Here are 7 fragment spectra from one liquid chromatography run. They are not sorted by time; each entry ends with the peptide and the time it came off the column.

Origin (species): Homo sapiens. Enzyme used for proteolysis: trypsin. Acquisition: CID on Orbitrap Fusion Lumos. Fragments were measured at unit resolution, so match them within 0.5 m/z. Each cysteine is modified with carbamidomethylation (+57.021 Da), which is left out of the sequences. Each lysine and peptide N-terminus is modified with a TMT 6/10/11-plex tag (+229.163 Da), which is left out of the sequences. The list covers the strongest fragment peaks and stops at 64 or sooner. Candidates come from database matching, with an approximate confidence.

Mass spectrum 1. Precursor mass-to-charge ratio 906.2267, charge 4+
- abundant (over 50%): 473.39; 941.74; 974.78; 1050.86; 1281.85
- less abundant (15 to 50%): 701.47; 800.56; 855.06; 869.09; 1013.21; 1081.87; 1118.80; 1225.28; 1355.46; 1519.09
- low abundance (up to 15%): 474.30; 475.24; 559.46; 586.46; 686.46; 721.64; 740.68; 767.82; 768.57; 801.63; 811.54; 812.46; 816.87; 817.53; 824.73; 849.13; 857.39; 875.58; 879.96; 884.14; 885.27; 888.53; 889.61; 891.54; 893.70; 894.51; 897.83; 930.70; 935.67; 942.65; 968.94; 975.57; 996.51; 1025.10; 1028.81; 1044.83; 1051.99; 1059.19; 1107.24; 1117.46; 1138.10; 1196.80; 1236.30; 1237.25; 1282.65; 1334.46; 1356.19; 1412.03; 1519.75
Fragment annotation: y2 +PK at 473.39; y3 +I at 586.46; y4 +D at 701.47; y5 +V at 800.56; y17^2+ at 1044.83; b9^2+ at 686.46; b11^2+ +YS at 811.54; b12^2+ +D at 869.09; b14^2+ +PD at 974.78; b16^2+ +NV at 1081.87; b18^2+ +DD at 1196.80; b20^2+ +GL at 1281.85; b21^2+ +F at 1355.46; b22^2+ +I at 1412.03; b24^2+ +VD at 1519.09; b19^2+ or y20-H2O^2+ at 1225.28; y2 iso1 at 474.30; y5 iso1 at 801.63
First choice: QGKPQSATDYSDPDNVDDGLFIVDIPK
Confidence in the match: firm
Also possible: none
RT (min): 130.0

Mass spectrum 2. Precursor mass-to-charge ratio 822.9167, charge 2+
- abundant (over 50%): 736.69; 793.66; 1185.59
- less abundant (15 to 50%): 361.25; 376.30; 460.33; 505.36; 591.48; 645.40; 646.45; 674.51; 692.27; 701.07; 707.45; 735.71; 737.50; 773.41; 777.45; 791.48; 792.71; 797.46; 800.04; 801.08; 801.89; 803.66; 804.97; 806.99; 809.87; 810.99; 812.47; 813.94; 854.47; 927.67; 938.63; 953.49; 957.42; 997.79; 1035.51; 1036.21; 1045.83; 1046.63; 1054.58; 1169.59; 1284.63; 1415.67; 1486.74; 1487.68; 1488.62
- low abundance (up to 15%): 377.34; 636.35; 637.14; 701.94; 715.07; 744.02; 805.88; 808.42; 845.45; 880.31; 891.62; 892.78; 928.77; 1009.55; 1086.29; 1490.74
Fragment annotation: y5 at 636.35; y6 +A at 707.45; y7 +F at 854.47; y8 +V at 953.49; y9 +T at 1054.58; y10 +M at 1185.59; y11 +V at 1284.63; b1 +M at 361.25; b2 +V at 460.33; b3 +M at 591.48; b4 +T at 692.27; b5 +V at 791.48; b6 +F at 938.63; b7 +A at 1009.55; b8 +C at 1169.59; b5-H2O at 773.41; prec-H2O^2+ at 813.94
First choice: MVMTVFACLMGR
Confidence in the match: firm
Also possible: none
RT (min): 153.5

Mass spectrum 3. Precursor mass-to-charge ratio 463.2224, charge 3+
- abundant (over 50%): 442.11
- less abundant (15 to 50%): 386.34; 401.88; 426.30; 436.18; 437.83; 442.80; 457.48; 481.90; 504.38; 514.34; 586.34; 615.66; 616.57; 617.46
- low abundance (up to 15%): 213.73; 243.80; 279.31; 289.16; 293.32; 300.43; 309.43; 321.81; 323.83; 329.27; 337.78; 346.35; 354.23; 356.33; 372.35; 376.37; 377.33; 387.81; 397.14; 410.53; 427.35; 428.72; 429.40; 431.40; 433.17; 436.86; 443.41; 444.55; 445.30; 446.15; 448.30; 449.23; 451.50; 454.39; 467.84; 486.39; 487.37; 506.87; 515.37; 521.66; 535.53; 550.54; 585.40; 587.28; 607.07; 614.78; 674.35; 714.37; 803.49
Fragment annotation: y3 +PGR at 329.27; y4 +P at 426.30; y4^2+ at 213.73; y5 +C at 586.34; y6 +Q at 714.37; y7^2+ +C at 437.83; b2 +FH at 514.34; b3 +C at 674.35; b4^2+ +Q at 401.88; b5^2+ +C at 481.90; a2 at 486.39; prec-H2O^3+ at 457.48; y4 iso1 at 427.35; b2 iso1 at 515.37; y5 iso1 at 587.28
First choice: FHCQCPPGR
Confidence in the match: firm
Also possible: none
RT (min): 33.1

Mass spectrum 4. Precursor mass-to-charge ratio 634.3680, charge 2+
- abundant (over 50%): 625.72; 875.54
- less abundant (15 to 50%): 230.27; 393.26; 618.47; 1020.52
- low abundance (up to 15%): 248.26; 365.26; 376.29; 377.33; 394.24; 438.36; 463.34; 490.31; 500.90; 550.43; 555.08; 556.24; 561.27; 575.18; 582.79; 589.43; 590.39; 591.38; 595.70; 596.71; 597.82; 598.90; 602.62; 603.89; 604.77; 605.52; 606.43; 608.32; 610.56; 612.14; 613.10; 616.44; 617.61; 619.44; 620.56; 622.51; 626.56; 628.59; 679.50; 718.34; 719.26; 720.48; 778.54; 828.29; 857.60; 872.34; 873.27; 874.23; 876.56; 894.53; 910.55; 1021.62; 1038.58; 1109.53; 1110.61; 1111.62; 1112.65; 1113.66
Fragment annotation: y1 +K at 376.29; y2 +S at 463.34; y3 +S at 550.43; y4 +E at 679.50; y5 +V at 778.54; y6 +P at 875.54; y6^2+ at 438.36; b1 +Y at 393.26; b2 +P at 490.31; b3 +V at 589.43; b4 +E at 718.34; y6-H2O at 857.60; a1 at 365.26; prec-H2O^2+ at 625.72; b1 iso1 at 394.24; b4 iso1 at 719.26; y6 iso1 at 876.56
First choice: YPVESSK
Confidence in the match: firm
Also possible: none
RT (min): 52.7

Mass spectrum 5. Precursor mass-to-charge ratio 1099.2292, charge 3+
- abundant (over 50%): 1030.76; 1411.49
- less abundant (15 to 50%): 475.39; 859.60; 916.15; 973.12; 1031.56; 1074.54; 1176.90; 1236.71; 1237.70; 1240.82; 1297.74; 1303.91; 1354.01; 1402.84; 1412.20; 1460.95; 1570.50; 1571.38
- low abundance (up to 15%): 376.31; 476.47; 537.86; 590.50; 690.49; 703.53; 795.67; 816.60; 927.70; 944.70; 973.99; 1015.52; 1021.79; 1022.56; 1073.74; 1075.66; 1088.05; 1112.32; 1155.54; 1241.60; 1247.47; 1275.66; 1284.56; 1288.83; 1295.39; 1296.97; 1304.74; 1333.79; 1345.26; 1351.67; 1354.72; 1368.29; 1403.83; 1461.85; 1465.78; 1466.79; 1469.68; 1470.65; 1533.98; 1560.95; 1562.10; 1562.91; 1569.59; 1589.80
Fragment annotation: y1 +K at 376.31; y2 +V at 475.39; y3 +D at 590.50; y4 +L at 703.53; y5 +L at 816.60; y6 +Q at 944.70; y7 +E at 1073.74; y8 +Y at 1236.71; y9 +D at 1351.67; y10 +N at 1465.78; y18^2+ at 1247.47; y19^2+ +I at 1303.91; y20^2+ +E at 1368.29; y22^2+ +MA at 1469.68; b4 at 690.49; b7 +IRD at 1074.54; b11 at 1589.80; b11^2+ at 795.67; b12^2+ +Q at 859.60; b13^2+ +L at 916.15; b15^2+ +ND at 1030.76; b17^2+ +YE at 1176.90; b18^2+ +Q at 1240.82; b19^2+ +L at 1296.97; b20^2+ +L at 1354.01; b21^2+ +D at 1411.49; b22^2+ +V at 1460.95; y6-NH3 at 927.70; y11-H2O at 1560.95; b15-H2O^2+ at 1021.79; b14^2+ or y14-H2O^2+ at 973.12; y2 iso1 at 476.47; b7 iso1 at 1075.66; y8 iso1 at 1237.70; y10 iso1 at 1466.79
First choice: EMAEIRDQMQQQLNDYEQLLDVK
Confidence in the match: firm
Also possible: none
RT (min): 147.7

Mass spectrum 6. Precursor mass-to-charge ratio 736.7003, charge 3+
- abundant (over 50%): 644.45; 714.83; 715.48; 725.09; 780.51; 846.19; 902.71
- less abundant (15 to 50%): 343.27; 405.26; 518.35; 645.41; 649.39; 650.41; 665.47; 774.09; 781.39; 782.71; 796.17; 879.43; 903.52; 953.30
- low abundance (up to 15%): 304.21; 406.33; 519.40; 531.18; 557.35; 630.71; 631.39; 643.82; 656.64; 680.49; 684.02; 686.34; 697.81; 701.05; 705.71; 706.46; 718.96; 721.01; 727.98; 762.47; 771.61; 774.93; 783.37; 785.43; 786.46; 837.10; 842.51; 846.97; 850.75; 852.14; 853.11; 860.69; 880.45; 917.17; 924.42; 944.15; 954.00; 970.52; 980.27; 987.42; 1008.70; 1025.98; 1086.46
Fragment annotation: y2 +ER at 304.21; y3 +T at 405.26; y4 +L at 518.35; y5 +M at 649.39; y7 +VM at 879.43; y11^2+ at 684.02; b1 +L at 343.27; b4 +PGF at 644.45; b6 +PT at 842.51; b7 +Q at 970.52; b10^2+ +DDE at 665.47; b11^2+ +V at 714.83; b13^2+ +MM at 846.19; b14^2+ +L at 902.71; b15^2+ +T at 953.30; y5-H2O at 631.39; y13-H2O^2+ at 774.09; y16-H2O^2+ at 924.42; b12-H2O^2+ at 771.61; b13-H2O^2+ at 837.10; b15-H2O^2+ at 944.15; y6 or b12^2+ at 780.51; b16-H2O^2+ or y8 at 1008.70; y3 iso1 at 406.33; y4 iso1 at 519.40; b4 iso1 at 645.41; y5 iso1 at 650.41; y7 iso1 at 880.45
First choice: LPGFPTQDDEVMMLTER
Confidence in the match: firm
Also possible: none
RT (min): 135.7

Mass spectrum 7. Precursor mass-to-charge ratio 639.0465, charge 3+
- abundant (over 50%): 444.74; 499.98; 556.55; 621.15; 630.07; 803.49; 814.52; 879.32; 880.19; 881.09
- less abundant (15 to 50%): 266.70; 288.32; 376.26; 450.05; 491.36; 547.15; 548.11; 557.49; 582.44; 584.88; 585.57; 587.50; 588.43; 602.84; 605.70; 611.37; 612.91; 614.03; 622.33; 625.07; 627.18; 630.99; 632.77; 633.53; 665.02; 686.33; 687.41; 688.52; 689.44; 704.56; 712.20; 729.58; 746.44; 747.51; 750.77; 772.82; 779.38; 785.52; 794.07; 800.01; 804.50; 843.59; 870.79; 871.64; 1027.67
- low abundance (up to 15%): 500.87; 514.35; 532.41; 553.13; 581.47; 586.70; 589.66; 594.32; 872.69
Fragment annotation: y1 +K at 376.26; y2 +R at 532.41; y2^2+ at 266.70; y4 +GD at 704.56; y6^2+ +AI at 444.74; y10^2+ at 665.02; y11^2+ +E at 729.58; y12^2+ +E at 794.07; b3 +VEE at 587.50; b5 +VV at 785.52; b6^2+ +L at 450.05; b7 +E at 1027.67; y4-NH3 at 687.41; b7^2+ or y2-H2O at 514.35
First choice: VEEVVLEAIGDRK
Confidence in the match: firm
Also possible: none
RT (min): 134.1